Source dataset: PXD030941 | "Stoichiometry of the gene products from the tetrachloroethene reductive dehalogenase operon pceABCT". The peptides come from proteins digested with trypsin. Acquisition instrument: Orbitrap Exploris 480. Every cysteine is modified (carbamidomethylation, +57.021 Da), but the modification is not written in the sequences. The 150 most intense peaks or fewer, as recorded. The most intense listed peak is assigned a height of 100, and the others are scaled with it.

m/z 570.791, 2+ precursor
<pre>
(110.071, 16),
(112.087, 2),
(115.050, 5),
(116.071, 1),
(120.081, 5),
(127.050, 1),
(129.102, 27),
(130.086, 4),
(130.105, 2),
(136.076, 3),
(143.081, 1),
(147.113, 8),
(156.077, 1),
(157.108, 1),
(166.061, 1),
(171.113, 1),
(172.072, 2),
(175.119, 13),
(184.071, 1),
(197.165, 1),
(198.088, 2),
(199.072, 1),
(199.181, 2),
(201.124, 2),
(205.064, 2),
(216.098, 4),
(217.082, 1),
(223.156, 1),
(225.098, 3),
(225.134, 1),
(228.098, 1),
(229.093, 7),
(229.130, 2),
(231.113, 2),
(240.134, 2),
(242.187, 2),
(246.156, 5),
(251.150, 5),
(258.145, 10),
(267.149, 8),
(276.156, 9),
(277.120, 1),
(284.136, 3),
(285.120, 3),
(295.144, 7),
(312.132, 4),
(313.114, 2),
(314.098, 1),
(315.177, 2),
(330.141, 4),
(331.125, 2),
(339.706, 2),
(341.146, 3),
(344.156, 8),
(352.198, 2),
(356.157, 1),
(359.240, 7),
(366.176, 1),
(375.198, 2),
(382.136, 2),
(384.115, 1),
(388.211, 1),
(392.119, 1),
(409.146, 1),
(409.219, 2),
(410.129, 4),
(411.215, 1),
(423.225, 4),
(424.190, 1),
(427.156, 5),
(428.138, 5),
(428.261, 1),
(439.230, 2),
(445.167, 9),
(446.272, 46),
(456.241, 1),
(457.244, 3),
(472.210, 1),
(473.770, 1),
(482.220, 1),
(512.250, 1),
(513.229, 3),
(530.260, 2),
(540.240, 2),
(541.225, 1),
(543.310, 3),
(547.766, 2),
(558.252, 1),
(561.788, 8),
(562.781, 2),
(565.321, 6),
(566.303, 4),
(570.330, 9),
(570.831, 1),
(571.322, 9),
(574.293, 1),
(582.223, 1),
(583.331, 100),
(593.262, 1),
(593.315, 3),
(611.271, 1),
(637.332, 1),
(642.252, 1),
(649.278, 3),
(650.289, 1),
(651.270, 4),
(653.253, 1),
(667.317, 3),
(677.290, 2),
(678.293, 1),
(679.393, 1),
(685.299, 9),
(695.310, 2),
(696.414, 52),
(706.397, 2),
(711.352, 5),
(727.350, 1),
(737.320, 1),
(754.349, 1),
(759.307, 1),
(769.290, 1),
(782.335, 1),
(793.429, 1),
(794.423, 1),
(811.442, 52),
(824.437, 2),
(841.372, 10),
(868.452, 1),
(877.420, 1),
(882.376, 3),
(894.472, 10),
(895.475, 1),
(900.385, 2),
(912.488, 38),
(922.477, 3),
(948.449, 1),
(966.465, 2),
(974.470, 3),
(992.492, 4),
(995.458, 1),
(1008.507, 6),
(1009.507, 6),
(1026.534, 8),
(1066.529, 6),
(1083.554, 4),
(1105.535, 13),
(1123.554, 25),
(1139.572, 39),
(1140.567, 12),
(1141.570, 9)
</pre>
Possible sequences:
1) GGNTDIHSLAR - 99%
Modified residues: none
Molecular formula: C46H77N17O17
Theoretical neutral mass: 1139.5683 Da
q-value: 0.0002
Specificity: one end was not made by the enzyme
Order not fixed by the main ion series: none
Fragment matches:
  175.119 y1+
  246.156 y2+
  359.240 y3+
  446.272 y4+
  583.331 y5+
  696.414 y6+
  811.442 y7+
  912.488 y8+
  1026.534 y9+
  1083.554 y10+
  115.050 b2+
  229.093 b3+
  330.141 b4+
  445.167 b5+
  558.252 b6+
  695.310 b7+
  782.335 b8+
  966.465 b10+
  157.108 y1-H2O+
  229.130 y2-NH3+
  428.261 y4-H2O+
  565.321 y5-H2O+
  566.303 y5-NH3+
  679.393 y6-NH3+
  339.706 y6-H2O++
  793.429 y7-H2O+
  794.423 y7-NH3+
  894.472 y8-H2O+
  1066.529 y10-NH3+
  312.132 b4-H2O+
  313.114 b4-NH3+
  427.156 b5-H2O+
  428.138 b5-NH3+
  540.240 b6-H2O+
  541.225 b6-NH3+
  877.420 b9-H2O+
  948.449 b10-H2O+
  530.260 a6+
  667.317 a7+
  754.349 a8+
  561.788 precursor-H2O++
  172.072 int. GN
  198.088 int. NT-H2O
  199.072 int. TD-H2O
  201.124 int. SL
  216.098 int. NT
  217.082 int. TD
  223.156 int. IH-CO
  225.098 int. HS
  251.150 int. IH
  331.125 int. NTD
  366.176 int. DIH
  409.219 int. HSLA
  110.071 imm(H)
  112.087 imm(R-NH3)
  895.475 y8-H2O+ isotope